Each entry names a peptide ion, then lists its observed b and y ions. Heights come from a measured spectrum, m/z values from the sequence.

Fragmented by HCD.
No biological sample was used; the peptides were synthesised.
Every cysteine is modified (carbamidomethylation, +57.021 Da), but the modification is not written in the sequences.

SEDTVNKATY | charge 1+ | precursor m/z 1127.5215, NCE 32
<peaks>
pic 217.082 intensité 2900 [b2]
pic 332.109 intensité 2300 [b3]
pic 433.157 intensité 6498 [b4]
pic 482.261 intensité 3701 [y4]
pic 532.225 intensité 1300 [b5]
pic 596.304 intensité 4299 [y5]
pic 646.268 intensité 1500 [b6]
pic 845.400 intensité 9999 [b8]
pic 946.448 intensité 3200 [b9]
</peaks>

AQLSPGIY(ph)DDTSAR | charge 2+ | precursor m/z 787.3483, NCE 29
<peaks>
pic 175.119 intensité 200 [y1]
pic 200.103 intensité 3300 [b2]
pic 313.187 intensité 1200 [b3]
pic 400.219 intensité 900 [b4]
pic 434.236 intensité 500 [y4]
pic 510.705 intensité 100 [y8(2+)]
pic 539.216 intensité 300 [y9(2+)]
pic 549.263 intensité 400 [y5]
pic 587.742 intensité 9999 [y10(2+)]
pic 631.258 intensité 1500 [y11(2+)]
pic 907.319 intensité 900 [y7]
pic 1020.403 intensité 400 [y8]
pic 1077.425 intensité 1800 [y9]
pic 1174.478 intensité 6699 [y10]
pic 1261.510 intensité 1200 [y11]
pic 1374.594 intensité 800 [y12]
</peaks>

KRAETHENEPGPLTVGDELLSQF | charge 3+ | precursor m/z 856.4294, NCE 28
<peaks>
pic 166.086 intensité 2900 [y1]
pic 294.145 intensité 2199 [y2]
pic 362.198 intensité 500 [b6(2+)]
pic 381.177 intensité 2099 [y3]
pic 426.720 intensité 400 [b7(2+)]
pic 483.741 intensité 400 [b8(2+)]
pic 548.263 intensité 7597 [b9(2+)]
pic 625.300 intensité 900 [b11(2+)]
pic 723.390 intensité 400 [b6]
pic 730.368 intensité 2700 [b13(2+)]
pic 780.892 intensité 2400 [b14(2+)]
pic 830.426 intensité 2900 [b15(2+)]
pic 852.432 intensité 400 [b7]
pic 858.937 intensité 900 [b16(2+)]
pic 916.450 intensité 4099 [b17(2+)]
pic 966.475 intensité 400 [b8]
pic 980.972 intensité 9501 [b18(2+)]
pic 1007.504 intensité 400 [y9]
pic 1037.514 intensité 9999 [b19(2+)]
pic 1094.056 intensité 6298 [b20(2+)]
pic 1095.518 intensité 1899 [b9]
pic 1137.572 intensité 2500 [b21(2+)]
pic 1192.571 intensité 700 [b10]
pic 1201.601 intensité 500 [b22(2+)]
</peaks>

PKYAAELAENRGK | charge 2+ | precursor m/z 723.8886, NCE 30
<peaks>
pic 226.155 intensité 7499 [b2]
pic 360.235 intensité 400 [y3]
pic 389.218 intensité 4299 [b3]
pic 460.255 intensité 1400 [b4]
pic 474.278 intensité 2099 [y4]
pic 531.293 intensité 1600 [b5]
pic 603.321 intensité 1500 [y5]
pic 611.315 intensité 3701 [y11(2+)]
pic 622.325 intensité 500 [b11(2+)]
pic 650.836 intensité 500 [b12(2+)]
pic 660.335 intensité 2700 [b6]
pic 674.358 intensité 3601 [y6]
pic 675.362 intensité 5400 [y12(2+)]
pic 773.419 intensité 1500 [b7]
pic 787.442 intensité 3701 [y7]
pic 844.456 intensité 900 [b8]
pic 916.485 intensité 3401 [y8]
pic 973.499 intensité 500 [b9]
pic 987.522 intensité 6098 [y9]
pic 1058.559 intensité 5800 [y10]
pic 1221.622 intensité 9999 [y11]
</peaks>

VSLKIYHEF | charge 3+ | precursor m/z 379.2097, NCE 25
<peaks>
pic 166.086 intensité 700 [y1]
pic 187.108 intensité 400 [b2]
pic 295.129 intensité 400 [y2]
pic 418.719 intensité 2800 [y6(2+)]
pic 421.250 intensité 200 [b7(2+)]
pic 432.188 intensité 1200 [y3]
pic 475.261 intensité 1400 [y7(2+)]
pic 485.771 intensité 100 [b8(2+)]
pic 518.777 intensité 9999 [y8(2+)]
pic 595.251 intensité 1500 [y4]
pic 708.335 intensité 2500 [y5]
pic 836.430 intensité 2600 [y6]
</peaks>

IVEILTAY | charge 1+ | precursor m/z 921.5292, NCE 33
<peaks>
pic 182.081 intensité 300 [y1]
pic 213.160 intensité 3100 [b2]
pic 253.118 intensité 500 [y2]
pic 342.202 intensité 9999 [b3]
pic 354.166 intensité 300 [y3]
pic 455.286 intensité 3899 [b4]
pic 467.250 intensité 200 [y4]
pic 568.370 intensité 400 [b5]
pic 669.418 intensité 200 [b6]
</peaks>